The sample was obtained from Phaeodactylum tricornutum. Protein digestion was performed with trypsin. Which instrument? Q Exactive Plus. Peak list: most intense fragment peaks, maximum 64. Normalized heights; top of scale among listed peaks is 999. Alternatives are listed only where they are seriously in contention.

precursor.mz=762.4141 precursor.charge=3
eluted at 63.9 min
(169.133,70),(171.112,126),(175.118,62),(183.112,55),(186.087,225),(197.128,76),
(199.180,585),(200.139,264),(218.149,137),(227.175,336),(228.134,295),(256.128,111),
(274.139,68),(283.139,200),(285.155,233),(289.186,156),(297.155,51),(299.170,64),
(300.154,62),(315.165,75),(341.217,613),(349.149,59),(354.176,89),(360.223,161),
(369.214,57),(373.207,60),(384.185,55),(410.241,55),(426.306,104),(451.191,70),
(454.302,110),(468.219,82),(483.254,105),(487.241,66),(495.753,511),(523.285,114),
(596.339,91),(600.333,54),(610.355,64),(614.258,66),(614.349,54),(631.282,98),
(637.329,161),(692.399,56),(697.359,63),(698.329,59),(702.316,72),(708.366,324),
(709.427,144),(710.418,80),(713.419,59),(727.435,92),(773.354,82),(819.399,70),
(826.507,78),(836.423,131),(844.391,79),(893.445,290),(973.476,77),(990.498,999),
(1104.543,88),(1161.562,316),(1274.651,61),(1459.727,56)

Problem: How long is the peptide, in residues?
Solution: Peptide length = 23 residues.

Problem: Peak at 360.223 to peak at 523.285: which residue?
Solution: The observed gap, 163.062, agrees with the residue mass of tyrosine (Y), 163.063.

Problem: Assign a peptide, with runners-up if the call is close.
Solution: IINISSVVGQIGNPGQANYAAAK, probability 99%

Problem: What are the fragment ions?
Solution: 171.11: internal IG | 186.09: internal GQ | 199.18: a2 | 200.14: y2-H2O | 218.15: y2 | 227.18: b2 | 228.13: internal IN | 256.13: internal SSV-H2O | 274.14: internal SSV | 283.14: internal PGQ | 285.16: internal VGQ | 289.19: y3 | 297.16: internal NIS-H2O | 299.17: internal GQI | 315.17: internal NIS | 341.22: b3 | 349.15: internal ANY | 354.18: internal PGQA | 360.22: y4 | 373.21: internal SSVV | 426.31: a4 | 454.30: b4 | 468.22: internal PGQAN | 487.24: y10-NH3++ | 495.75: y10++ | 523.29: y5 | 610.36: b6-H2O | 631.28: internal PGQANY | 637.33: y6 | 708.37: y7 | 709.43: b7-H2O | 727.44: b7 | 819.40: y8-NH3 | 826.51: b8 | 836.42: y8 | 893.45: y9 | 973.48: y10-NH3 | 990.50: y10 | 1104.54: y11 | 1161.56: y12 | 1274.65: y13 | 1459.73: y15

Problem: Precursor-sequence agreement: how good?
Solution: The error is +1.3 ppm relative to the theoretical m/z of 762.4131.

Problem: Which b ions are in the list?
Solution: b2, b3, b4, b7 and b8.

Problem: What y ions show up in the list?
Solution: y2, y3, y4, y5, y6, y7, y8, y9, y10, y11, y12, y13 and y15.